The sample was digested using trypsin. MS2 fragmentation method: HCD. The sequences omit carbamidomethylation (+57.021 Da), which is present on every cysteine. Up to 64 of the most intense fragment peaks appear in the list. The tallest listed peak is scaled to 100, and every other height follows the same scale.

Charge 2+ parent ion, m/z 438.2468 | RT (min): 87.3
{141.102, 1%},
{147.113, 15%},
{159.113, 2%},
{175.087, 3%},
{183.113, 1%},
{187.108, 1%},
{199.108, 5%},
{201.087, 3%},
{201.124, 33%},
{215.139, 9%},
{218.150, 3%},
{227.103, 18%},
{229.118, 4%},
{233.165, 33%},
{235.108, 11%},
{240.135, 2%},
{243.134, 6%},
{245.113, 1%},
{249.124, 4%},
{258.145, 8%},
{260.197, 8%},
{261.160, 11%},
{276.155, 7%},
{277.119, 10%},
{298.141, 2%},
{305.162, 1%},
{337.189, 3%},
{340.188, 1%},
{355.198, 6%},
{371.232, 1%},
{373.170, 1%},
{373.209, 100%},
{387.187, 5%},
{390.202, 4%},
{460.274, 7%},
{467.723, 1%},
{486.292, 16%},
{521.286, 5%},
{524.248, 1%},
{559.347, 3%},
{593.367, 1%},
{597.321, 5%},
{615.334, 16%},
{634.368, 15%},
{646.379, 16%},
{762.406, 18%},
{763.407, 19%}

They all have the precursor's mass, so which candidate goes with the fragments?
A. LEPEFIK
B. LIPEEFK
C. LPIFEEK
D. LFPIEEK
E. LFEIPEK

LFEIPEK, candidate E.

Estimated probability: 99%
Fragment ions: {"y1": 147.113, "y2": 276.155, "y3": 373.209, "y4": 486.292, "y5": 615.334, "y6": 762.406, "b2": 261.160, "b3": 390.202, "y2-H2O": 258.145, "y3-H2O": 355.198, "y5-H2O": 597.321, "a2": 233.165, "internal PE-CO": 199.108, "internal EI-CO": 215.139, "internal PE": 227.103, "internal EI": 243.134, "internal FE-CO": 249.124, "internal FE": 277.119, "internal EIP": 340.188}